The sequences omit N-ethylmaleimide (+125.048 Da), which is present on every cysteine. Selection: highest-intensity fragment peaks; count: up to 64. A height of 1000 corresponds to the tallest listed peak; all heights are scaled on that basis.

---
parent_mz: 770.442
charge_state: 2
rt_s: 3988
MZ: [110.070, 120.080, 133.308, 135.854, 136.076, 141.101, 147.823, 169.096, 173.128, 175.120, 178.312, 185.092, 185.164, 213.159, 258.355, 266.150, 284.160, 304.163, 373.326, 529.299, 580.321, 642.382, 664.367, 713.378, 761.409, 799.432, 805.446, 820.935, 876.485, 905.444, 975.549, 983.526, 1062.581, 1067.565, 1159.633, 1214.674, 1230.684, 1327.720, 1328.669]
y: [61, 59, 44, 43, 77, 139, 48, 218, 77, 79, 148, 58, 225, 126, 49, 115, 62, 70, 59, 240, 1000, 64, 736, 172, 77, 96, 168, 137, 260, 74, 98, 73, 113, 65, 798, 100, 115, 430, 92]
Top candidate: VLPAPSVAYIPSPTK (very strong, 99%)
Chemical formula: C73H118N16O20
Calculated mass: 1538.8708 Da
Explained intensity: 74%
Cleavages seen: 8 of 14
Precursor neutral mass: 1538.869 Da
Peptide ends: one end was not made by the enzyme
Fragment annotation: 529.30 (y5), 642.38 (y6), 805.45 (y7), 876.49 (y8), 975.55 (y9), 1062.58 (y10), 1159.63 (y11), 580.32 (y11++), 1327.72 (y13), 664.37 (y13++), 213.16 (b2), 185.16 (a2), 141.10 (internal PA-CO), 169.10 (internal PA), 185.09 (internal PS), 266.15 (internal PAP), 284.16 (internal PSV), 136.08 (imm Y)

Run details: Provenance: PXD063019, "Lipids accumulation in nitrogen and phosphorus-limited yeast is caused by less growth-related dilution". Species listed for the study: Yarrowia lipolytica and Rhodotorula toruloides. The proteins had been digested by trypsin. The fragments were produced by HCD.